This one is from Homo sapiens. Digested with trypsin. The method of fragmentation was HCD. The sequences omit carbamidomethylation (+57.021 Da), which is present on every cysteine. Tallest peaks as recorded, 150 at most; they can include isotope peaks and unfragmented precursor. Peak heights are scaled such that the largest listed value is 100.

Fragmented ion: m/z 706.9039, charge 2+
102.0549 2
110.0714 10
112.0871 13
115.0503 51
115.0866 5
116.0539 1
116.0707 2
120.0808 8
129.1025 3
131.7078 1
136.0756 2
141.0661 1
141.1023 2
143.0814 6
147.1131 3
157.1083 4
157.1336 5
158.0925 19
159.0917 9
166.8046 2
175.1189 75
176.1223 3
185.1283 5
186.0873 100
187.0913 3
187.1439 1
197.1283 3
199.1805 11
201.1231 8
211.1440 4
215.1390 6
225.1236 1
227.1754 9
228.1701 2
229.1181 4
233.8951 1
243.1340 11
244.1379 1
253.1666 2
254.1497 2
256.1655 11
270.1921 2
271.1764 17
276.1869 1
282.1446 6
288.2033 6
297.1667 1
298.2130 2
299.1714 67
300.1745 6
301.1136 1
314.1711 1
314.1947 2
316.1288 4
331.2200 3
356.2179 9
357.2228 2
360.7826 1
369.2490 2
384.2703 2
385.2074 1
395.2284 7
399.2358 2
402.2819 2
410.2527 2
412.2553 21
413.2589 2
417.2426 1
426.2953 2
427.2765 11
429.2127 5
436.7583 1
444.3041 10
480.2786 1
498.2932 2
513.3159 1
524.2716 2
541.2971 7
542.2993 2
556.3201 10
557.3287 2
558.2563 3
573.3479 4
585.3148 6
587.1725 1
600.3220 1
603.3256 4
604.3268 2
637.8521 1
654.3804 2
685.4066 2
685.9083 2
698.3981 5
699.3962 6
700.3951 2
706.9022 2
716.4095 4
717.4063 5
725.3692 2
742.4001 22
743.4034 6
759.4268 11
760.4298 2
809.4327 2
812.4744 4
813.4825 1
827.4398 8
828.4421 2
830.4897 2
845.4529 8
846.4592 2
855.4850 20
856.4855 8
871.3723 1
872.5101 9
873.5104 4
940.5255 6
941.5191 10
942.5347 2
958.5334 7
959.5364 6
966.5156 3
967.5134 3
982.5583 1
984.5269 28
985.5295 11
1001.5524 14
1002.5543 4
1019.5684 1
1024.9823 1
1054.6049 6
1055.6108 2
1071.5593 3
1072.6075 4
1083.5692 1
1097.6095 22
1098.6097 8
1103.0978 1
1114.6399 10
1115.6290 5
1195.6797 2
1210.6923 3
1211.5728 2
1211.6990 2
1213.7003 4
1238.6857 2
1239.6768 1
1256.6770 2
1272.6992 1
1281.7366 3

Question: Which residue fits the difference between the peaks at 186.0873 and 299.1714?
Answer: The separation is 113.0841, consistent with leucine or isoleucine (L/I) at residue mass 113.0841.

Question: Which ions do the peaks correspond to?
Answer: y1+ = 175.12, y2+ = 331.22, y3+ = 444.30, y4+ = 573.35, y5+ = 759.43, y6+ = 872.51, y6++ = 436.76, y7+ = 1001.55, y8+ = 1114.64, b1+ = 115.05, b2+ = 186.09, b3+ = 299.17, b4+ = 412.26, b5+ = 541.30, b6+ = 654.38, b10+ = 1238.69, y1-H2O+ = 157.11, y2-NH3+ = 314.19, y3-H2O+ = 426.30, y3-NH3+ = 427.28, y4-NH3+ = 556.32, y5-NH3+ = 742.40, y6-NH3+ = 855.49, y7-NH3+ = 984.53, y8-NH3+ = 1097.61, y9-NH3+ = 1210.69, y10-NH3+ = 1281.74, a2+ = 158.09, a3+ = 271.18, precursor++ = 706.90, int. AL-CO = 157.13, int. AL = 185.13, int. LL-CO = 199.18, int. LE-CO = 215.14, int. LE-H2O = 225.12, int. LL = 227.18, int. LE = 243.13, int. LR = 270.19, int. ALL = 298.21, int. WE = 316.13, int. LLE = 356.22, int. ELR = 399.24, int. ELW = 429.21, int. LELW = 542.30, int. ELWE = 558.26, int. WELR = 585.31, immonium E = 102.05, immonium R-NH3 = 112.09, immonium W = 159.09, b1+ isotope = 116.05, y1+ isotope = 176.12, b2+ isotope = 187.09, int. LE isotope = 244.14, b3+ isotope = 300.17, int. LLE isotope = 357.22, b4+ isotope = 413.26, y4-NH3+ isotope = 557.33, y5-NH3+ isotope = 743.40, y5+ isotope = 760.43, y6-NH3+ isotope = 856.49, y6+ isotope = 873.51, y7-NH3+ isotope = 985.53, y7+ isotope = 1002.55, y8-NH3+ isotope = 1098.61, y9-NH3+ isotope = 1211.70

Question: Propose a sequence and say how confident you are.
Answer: {"(+43.01)-AALLELWELRR": "secure, 99%"}

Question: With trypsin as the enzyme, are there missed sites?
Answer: No cut occurred after R10, so the count is 1.

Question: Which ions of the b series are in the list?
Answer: b1, b2, b3, b4, b5, b6 and b10.